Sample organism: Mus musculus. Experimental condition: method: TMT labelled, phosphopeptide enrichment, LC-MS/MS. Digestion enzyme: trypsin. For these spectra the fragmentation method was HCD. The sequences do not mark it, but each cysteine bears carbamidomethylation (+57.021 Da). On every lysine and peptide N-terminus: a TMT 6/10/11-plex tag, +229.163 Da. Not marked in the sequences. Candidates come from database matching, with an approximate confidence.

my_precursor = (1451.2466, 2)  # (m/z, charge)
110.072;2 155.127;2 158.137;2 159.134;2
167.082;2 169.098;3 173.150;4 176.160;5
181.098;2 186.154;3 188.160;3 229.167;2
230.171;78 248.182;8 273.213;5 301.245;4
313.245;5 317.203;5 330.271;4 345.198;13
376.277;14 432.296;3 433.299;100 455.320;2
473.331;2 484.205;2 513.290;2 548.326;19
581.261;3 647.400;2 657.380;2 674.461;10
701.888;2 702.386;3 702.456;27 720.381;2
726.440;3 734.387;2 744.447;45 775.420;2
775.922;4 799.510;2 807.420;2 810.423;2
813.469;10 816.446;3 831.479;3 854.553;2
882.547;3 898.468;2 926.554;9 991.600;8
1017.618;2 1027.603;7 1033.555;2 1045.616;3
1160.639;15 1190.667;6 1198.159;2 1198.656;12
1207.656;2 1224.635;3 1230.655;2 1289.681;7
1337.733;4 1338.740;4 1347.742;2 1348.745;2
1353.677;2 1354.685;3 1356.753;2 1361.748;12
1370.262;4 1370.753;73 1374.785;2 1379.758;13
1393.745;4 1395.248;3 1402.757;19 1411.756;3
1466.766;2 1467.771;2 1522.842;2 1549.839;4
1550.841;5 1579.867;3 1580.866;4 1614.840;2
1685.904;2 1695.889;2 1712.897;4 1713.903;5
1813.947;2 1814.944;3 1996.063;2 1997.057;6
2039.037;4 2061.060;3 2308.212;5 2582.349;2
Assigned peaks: y1 +K at 376.277, y2 +G at 433.299, y3 +D at 548.326, y4 +V at 647.400, y5 +P at 744.447, b1 +D at 345.198, b2 +K at 702.456, b3 +P at 799.510, b6 +M(ox)YD at 1224.635, b7 +E at 1353.677, b8 +I at 1466.766, b9(2+) +F at 807.420, y5-18 at 726.440, y6-98 at 813.469, y7-98 at 926.554, y8-98 at 1027.603, y9-98 at 1190.667, y10-98 at 1337.733, y12-98 at 1579.867, b4-64 at 882.547, b5-64 at 1045.616, b6-64 at 1160.639, b7-64 at 1289.681, b8-64 at 1402.757, b9-64 at 1549.839, b10-64 at 1712.897, b11-64 at 1813.947, a1 at 317.203, a2 at 674.461, intact tag at 230.171, y10-98+i at 1338.740, b7+i at 1354.685, b8+i at 1467.771, b9-64+i at 1550.841, y12-98+i at 1580.866, b10-64+i at 1713.903, b11-64+i at 1814.944
ID: DKPM(ox)YDEIFYTLS(ph)PVDGK - 85% / DKPM(ox)YDEIFYT(ph)LSPVDGK - 10%
The peaks do not settle the modification site.
Modifications: oxidation on M4 and phosphorylation on S13
Formula: C121[13C]12H205N23[15N]3O41PS
Theoretical neutral mass: 2900.4528 Da
Precursor mass error: +8.9 ppm
Explained intensity: 62%
From protein: EH domain-containing protein 3 (Ehd3, Q9QXY6)